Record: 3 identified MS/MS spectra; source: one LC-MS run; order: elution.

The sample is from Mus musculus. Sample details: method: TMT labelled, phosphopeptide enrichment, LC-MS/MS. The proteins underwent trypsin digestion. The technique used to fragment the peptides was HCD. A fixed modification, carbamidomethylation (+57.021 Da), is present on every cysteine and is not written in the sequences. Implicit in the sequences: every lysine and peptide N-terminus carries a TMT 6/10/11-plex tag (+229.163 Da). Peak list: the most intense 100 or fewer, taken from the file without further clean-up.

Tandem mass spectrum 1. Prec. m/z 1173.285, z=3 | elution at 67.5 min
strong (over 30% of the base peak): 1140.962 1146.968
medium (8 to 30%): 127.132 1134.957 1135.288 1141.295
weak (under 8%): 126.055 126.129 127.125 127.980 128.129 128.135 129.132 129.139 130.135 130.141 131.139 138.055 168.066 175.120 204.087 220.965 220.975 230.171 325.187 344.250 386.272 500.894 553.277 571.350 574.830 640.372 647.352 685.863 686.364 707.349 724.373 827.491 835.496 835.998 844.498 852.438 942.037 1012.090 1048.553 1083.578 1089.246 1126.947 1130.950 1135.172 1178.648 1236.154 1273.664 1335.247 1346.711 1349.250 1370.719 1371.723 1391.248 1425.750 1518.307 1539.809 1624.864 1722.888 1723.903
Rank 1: RANS(+79.97)VQAARPAPAPVPSPAPPQPVQPGPPGGSR (good, 85%); or RANSVQAARPAPAPVPS(+79.97)PAPPQPVQPGPPGGSR (speculative, 5%)
Positional isomers that this scan does not fully resolve.
Monoisotopic mass: 3516.8306 Da
Annotation under the best match:
ion	m/z
tag reporter	126.129
tag reporter	127.125
tag reporter	127.132
tag reporter	128.129
tag reporter	128.135
tag reporter	129.132
tag reporter	129.139
tag reporter	130.135
tag reporter	130.141
tag reporter	131.139
y1	175.120
intact tag	230.171
b1	386.272
y6-NH3	553.277
b3	571.350
b4-H3PO4	640.372
y14++	685.863
y8-NH3	707.349
y8	724.373
y9	852.438
y11	1048.553
y13	1273.664
y14	1370.719
y14 iso1	1371.723
y18	1722.888
y18 iso1	1723.903

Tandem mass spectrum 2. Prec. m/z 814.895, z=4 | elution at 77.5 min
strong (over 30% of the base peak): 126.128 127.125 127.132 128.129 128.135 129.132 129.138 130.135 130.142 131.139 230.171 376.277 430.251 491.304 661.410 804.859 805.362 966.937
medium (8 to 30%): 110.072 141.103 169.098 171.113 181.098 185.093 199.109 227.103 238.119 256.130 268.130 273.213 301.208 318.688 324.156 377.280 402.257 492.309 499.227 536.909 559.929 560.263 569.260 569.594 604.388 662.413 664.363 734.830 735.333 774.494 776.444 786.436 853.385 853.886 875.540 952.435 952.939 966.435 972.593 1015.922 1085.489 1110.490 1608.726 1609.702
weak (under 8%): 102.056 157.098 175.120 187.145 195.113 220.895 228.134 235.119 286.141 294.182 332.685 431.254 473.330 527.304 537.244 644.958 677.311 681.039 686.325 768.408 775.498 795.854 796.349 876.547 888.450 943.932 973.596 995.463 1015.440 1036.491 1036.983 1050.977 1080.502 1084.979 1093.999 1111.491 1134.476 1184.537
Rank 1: AEPHSEDDSRDAS(+79.97)PPEPASPTIGLDK (firm, 99%)
Monoisotopic mass: 3255.5338 Da
Annotation:
ion	m/z
imm E	102.056
imm H	110.072
tag reporter	126.128
tag reporter	127.125
tag reporter	127.132
tag reporter	128.129
tag reporter	128.135
tag reporter	129.132
tag reporter	129.138
tag reporter	130.135
tag reporter	130.142
tag reporter	131.139
int. PA-CO	141.103
int. SP-CO	157.098
int. PA	169.098
int. IG	171.113
int. PT-H2O	181.098
int. SP	185.093
int. PP	195.113
int. PT	199.109
int. EP	227.103
intact tag	230.171
int. PH	235.119
int. PAS-H2O	238.119
int. PAS	256.130
int. SPT-H2O	268.130
a1	273.213
int. SPT	286.141
y3-NH3++	294.182
b1	301.208
int. PPE	324.156
b4++	332.685
y1	376.277
y1 iso1	377.280
a2	402.257
b2	430.251
b2 iso1	431.254
y2	491.304
y2 iso1	492.309
b3	527.304
y3	604.388
y4	661.410
y4 iso1	662.413
b4	664.363
b10++	677.311
b11++	734.830
b11++ iso1	735.333
y5	774.494
y5 iso1	775.498
b13-H3PO4++	804.859
b13-H3PO4++ iso1	805.362
b14-H3PO4++	853.385
b14-H3PO4++ iso1	853.886
y6	875.540
y6 iso1	876.547
b16-H3PO4++	966.435
b16-H3PO4++ iso1	966.937
y7	972.593
y7 iso1	973.596
b7	995.463
b19-H3PO4++	1093.999
b8	1110.490
b8 iso1	1111.491
b19-NH3++	1134.476
b13-H3PO4	1608.726

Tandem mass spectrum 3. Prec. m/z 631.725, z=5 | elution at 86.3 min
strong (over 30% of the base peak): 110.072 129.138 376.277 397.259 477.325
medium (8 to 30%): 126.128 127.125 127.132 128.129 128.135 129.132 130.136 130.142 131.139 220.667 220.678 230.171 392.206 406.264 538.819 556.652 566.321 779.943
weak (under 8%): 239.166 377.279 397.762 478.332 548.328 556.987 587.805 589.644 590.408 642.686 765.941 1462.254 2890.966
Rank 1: KHS(+79.97)PGEITGPGGHFM(+15.99)TSDSSLTK (good, 90%)
Monoisotopic mass: 3153.5775 Da
Annotation:
ion	m/z
imm H	110.072
tag reporter	126.128
tag reporter	127.125
tag reporter	127.132
tag reporter	128.129
tag reporter	128.135
tag reporter	129.132
tag reporter	129.138
tag reporter	130.136
tag reporter	130.142
tag reporter	131.139
intact tag	230.171
y2++	239.166
y1	376.277
y1 iso1	377.279
b6+++	392.206
b3-H3PO4++	397.259
b3-H3PO4++ iso1	397.762
y2	477.325
y2 iso1	478.332
b6-H3PO4++	538.819
b6++	587.805
y3	590.408
b12-H3PO4++	779.943